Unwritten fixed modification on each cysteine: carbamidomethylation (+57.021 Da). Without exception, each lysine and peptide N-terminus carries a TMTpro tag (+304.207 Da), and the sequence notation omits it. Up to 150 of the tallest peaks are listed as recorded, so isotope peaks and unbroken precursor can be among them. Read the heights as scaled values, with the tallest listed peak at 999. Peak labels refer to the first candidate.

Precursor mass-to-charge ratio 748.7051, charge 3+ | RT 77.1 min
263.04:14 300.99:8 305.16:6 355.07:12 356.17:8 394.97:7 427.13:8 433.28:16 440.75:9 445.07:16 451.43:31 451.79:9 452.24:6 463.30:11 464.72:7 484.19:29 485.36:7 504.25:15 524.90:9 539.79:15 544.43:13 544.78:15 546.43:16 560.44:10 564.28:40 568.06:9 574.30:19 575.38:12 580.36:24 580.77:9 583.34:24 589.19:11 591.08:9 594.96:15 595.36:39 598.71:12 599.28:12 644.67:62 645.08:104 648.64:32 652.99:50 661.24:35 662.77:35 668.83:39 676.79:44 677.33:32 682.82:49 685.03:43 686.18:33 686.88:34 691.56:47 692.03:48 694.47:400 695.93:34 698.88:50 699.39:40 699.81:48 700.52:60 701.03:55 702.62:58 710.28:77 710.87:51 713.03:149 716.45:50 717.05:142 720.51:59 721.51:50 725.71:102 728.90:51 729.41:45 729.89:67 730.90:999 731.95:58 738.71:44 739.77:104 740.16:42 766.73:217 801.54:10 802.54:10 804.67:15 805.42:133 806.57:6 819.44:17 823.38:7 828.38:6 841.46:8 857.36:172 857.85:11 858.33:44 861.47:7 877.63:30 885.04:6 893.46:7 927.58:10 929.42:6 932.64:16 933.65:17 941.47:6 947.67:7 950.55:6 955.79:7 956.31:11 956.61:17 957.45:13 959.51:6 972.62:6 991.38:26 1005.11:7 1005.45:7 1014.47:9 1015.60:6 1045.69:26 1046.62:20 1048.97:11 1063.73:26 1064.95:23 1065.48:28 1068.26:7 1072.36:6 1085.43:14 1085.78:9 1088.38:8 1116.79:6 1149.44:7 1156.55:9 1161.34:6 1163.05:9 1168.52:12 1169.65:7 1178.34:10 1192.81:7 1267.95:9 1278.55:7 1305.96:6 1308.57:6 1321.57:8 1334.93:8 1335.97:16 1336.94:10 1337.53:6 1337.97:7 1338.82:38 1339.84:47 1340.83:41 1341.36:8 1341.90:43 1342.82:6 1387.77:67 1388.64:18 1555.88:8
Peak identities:
580.36 → b9^2
645.08 → b10^2
677.33 → b4
694.47 → b11^2
805.42 → b5
806.57 → b5 iso1
857.36 → y8
1387.77 → b11
1388.64 → b11 iso1
Best hit: EATAQPGEAEVPAPEAEFP
Est. probability: 90%
Precursor mass error: +0.7 ppm
Explained intensity: 17%
Bond coverage: 5 of 18
Protein match: Multifunctional 2-oxoglutarate metabolism enzyme (KY5_5413c, A0A291QFE9)
Protein's organism: Streptomyces formicae
Specificity: one end was not made by the enzyme
Stretches of unproven order: E1-A4, P6-A9, P12-P19

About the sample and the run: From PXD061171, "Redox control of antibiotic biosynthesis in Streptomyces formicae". This sample is of Streptomyces formicae origin. Sample conditions: material: whole-cell biomass; medium: SFM agar; time: 5 days growth. Cleaved with trypsin. Run on Orbitrap Eclipse, fragmented with CID. Expect fragment mass errors of up to 0.5 m/z.